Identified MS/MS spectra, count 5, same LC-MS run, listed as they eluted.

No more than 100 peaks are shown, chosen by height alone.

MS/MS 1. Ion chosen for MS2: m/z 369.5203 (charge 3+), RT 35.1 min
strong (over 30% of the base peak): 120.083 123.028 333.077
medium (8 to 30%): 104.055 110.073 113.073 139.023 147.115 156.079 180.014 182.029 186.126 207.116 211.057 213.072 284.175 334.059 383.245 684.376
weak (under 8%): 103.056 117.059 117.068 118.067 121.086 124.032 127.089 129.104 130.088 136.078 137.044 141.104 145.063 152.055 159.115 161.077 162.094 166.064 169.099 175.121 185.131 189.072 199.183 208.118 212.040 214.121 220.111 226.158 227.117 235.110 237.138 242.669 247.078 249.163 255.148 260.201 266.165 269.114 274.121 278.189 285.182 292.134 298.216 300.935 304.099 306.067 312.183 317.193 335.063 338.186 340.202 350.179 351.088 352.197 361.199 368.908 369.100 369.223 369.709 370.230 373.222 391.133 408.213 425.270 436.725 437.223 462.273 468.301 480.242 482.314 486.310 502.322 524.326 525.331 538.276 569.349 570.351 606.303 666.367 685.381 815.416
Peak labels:
147.12	y1 +K
284.18	y2 +H
383.25	y3 +V
482.31	y4 +V
569.35	y5 +S
684.38	y6 +D
815.42	y7 +M
408.21	y7²⁺
436.73	y8²⁺ +G
480.24	y9²⁺ +S
235.11	b2 +FS
292.13	b3 +G
129.10	y1-H2O
130.09	y1-NH3
266.17	y2-H2O
666.37	y6-H2O
274.12	b3-H2O
207.12	a2
304.10	int(GMD)
391.13	int(SGMD)
104.06	imm M
110.07	imm H
120.08	imm F
121.09	imm F M+1
208.12	a2 M+1
437.22	y8²⁺ M+1
570.35	y5 M+1
685.38	y6 M+1
Best match: FSGMDSVVHK (confidence 99%)
Mods: none
Chemical formula: C48H75N13O15S
Monoisotopic mass: 1105.5226 Da
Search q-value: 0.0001
Species: Carnobacterium maltaromaticum

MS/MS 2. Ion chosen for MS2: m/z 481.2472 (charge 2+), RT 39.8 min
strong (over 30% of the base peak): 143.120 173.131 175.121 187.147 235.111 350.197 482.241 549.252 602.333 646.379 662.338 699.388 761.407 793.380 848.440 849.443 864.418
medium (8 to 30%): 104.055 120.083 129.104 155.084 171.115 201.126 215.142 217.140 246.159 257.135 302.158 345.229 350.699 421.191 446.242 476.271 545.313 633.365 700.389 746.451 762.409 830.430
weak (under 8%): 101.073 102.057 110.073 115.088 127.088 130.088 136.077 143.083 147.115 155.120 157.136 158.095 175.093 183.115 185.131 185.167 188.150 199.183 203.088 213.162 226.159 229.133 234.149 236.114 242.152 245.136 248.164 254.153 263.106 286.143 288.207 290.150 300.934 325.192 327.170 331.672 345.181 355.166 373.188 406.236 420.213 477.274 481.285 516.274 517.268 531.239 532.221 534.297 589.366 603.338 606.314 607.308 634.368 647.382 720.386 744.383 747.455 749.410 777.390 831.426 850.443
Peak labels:
175.12	y1 +R
246.16	y2 +A
446.24	y4 +AE
545.31	y5 +V
602.33	y6 +G
699.39	y7 +P
350.20	y7²⁺
263.11	b2 +DF
158.10	y1-NH3
229.13	y2-NH3
235.11	a2
254.15	int(PGV)
325.19	int(PGVA)
102.06	imm E
120.08	imm F
236.11	a2 M+1
350.70	y7²⁺ M+1
603.34	y6 M+1
700.39	y7 M+1
Best match: DFPGVAEAR (confidence 99%)
Mods: none
Chemical formula: C42H64N12O14
Monoisotopic mass: 960.4665 Da
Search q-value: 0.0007

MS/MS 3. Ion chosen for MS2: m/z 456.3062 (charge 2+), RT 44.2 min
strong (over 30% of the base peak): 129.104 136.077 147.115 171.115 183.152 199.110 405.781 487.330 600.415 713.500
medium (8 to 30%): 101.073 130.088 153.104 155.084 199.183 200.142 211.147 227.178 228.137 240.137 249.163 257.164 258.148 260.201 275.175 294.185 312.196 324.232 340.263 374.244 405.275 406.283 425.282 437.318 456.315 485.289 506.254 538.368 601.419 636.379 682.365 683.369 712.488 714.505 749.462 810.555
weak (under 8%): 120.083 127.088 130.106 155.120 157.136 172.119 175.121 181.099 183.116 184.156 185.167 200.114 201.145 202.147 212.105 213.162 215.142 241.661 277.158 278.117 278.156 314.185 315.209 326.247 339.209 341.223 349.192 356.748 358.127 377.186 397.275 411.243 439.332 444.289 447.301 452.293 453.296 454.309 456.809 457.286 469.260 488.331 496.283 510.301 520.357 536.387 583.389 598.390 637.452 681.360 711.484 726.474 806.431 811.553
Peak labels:
147.12	y1 +K
275.18	y2 +Q
374.24	y3 +V
487.33	y4 +L
600.42	y5 +L
713.50	y6 +I
810.56	y7 +P
405.78	y7²⁺
199.11	b2 +TP
312.20	b3 +I
425.28	b4 +L
538.37	b5 +L
129.10	y1-H2O
130.09	y1-NH3
257.16	y2-H2O
258.15	y2-NH3
583.39	y5-NH3
181.10	b2-H2O
294.19	b3-H2O
520.36	b5-H2O
171.12	a2
447.30	p-H2O²⁺
183.15	int(PI-CO)
185.17	int(LV-CO)
199.18	int(IL-CO)
200.14	int(VQ-CO)
211.15	int(PI)
213.16	int(LV)
227.18	int(IL)
228.14	int(VQ)
324.23	int(PIL)
326.25	int(LLV)
340.26	int(ILL)
341.22	int(LVQ)
437.32	int(PILL)
439.33	int(ILLV)
454.31	int(LLVQ)
536.39	int(PILLV)
101.07	imm Q
130.11	y1-H2O M+1
172.12	a2 M+1
184.16	int(PI-CO) M+1
200.11	b2 M+1
406.28	y7²⁺ M+1
488.33	y4 M+1
601.42	y5 M+1
714.51	y6 M+1
811.55	y7 M+1
Best match: TPILLVQK (confidence 99%)
Mods: none
Chemical formula: C43H78N10O11
Monoisotopic mass: 910.5852 Da
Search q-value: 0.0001
Species: Carnobacterium maltaromaticum

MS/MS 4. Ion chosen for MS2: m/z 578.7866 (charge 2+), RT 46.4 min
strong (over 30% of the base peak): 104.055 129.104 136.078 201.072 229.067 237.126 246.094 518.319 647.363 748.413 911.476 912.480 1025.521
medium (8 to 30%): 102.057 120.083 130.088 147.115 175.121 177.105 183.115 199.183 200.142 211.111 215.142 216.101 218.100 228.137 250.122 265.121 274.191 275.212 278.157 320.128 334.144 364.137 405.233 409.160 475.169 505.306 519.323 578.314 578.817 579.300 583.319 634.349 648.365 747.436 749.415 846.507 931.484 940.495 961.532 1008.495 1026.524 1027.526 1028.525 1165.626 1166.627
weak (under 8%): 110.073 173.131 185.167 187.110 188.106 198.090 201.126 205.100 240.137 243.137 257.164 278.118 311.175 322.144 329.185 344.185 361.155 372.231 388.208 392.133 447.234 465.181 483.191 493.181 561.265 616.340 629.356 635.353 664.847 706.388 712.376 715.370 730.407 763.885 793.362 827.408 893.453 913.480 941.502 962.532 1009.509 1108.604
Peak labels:
175.12	y1 +R
274.19	y2 +V
405.23	y3 +M
518.32	y4 +I
647.36	y5 +E
748.41	y6 +T
911.48	y7 +Y
1025.52	y8 +N
246.09	b2 +MN
409.16	b3 +Y
257.16	y2-NH3
388.21	y3-NH3
629.36	y5-H2O
730.41	y6-H2O
447.23	y7-H2O²⁺
1008.50	y8-NH3
229.07	b2-NH3
392.13	b3-NH3
493.18	b4-NH3
218.10	a2
215.14	int(EI-CO)
237.13	int(YT-CO)
243.14	int(EI)
250.12	int(NY-CO)
265.12	int(YT)
278.12	int(NY)
344.19	int(TEI)
102.06	imm E
104.06	imm M
136.08	imm Y
519.32	y4 M+1
648.37	y5 M+1
749.42	y6 M+1
912.48	y7 M+1
913.48	y7 M+2
1026.52	y8 M+1
1027.53	y8 M+2
1028.53	y8 M+3
Best match: MNYTEIMVR (confidence 99%)
Mods: none
Chemical formula: C49H81N13O15S2
Monoisotopic mass: 1155.5417 Da
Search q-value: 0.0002
Species: Carnobacterium maltaromaticum

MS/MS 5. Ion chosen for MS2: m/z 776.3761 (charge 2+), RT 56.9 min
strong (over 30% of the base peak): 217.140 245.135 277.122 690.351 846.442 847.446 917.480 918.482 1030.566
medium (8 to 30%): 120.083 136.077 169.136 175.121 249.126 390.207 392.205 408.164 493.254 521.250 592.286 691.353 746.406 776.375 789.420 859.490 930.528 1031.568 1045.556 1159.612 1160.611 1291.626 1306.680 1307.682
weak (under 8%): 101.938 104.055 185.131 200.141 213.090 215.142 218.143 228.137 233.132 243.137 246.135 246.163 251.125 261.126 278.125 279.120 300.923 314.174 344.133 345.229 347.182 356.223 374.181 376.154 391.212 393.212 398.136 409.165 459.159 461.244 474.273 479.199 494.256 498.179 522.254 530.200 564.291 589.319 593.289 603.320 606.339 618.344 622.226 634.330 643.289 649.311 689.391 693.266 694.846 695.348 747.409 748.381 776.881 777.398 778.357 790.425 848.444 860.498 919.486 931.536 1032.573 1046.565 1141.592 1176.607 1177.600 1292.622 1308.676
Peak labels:
175.12	y1 +R
345.23	y3 +GI
618.34	y5 +C(cam)L
689.39	y6 +A
746.41	y7 +G
859.49	y8 +I
930.53	y9 +A
1045.56	y10 +D
1176.61	y11 +M
1291.63	y12 +D
694.85	y13²⁺ +P
261.13	b2 +YP
376.15	b3 +D
622.23	b5 +MD
693.27	b6 +A
233.13	a2
776.38	p²⁺
104.06	imm M
136.08	imm Y
695.35	y13²⁺ M+1
747.41	y7 M+1
776.88	p²⁺ M+1
860.50	y8 M+1
931.54	y9 M+1
1046.57	y10 M+1
1177.60	y11 M+1
1292.62	y12 M+1
Best match: YPDMDAIGAC(cam)LGIR (confidence 90%)
Mods: carbamidomethylation on C10
Chemical formula: C66H106N18O21S2
Monoisotopic mass: 1550.7221 Da
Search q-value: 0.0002
Species: Carnobacterium maltaromaticum
Another precursor seems to contribute: IMFEIAGVSEEVAR/2 at m/z 775.91, with b2 245.14, b3 392.21, y4 474.27, b4 521.25, y5 603.32, b5 634.33, y6 690.35, y7 789.42, y8 846.44, y9 917.48, y10 1030.57, y11 1159.61, y12 1306.68

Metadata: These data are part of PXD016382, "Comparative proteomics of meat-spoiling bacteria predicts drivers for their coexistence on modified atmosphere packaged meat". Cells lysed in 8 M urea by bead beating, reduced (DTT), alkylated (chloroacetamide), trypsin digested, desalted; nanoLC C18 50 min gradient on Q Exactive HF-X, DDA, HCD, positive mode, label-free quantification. The sample: material: bacterial cells; medium: meat simulation medium; time: exponential growth phase. For digestion, trypsin was used. Instrument and fragmentation method: Q Exactive HF-X, HCD.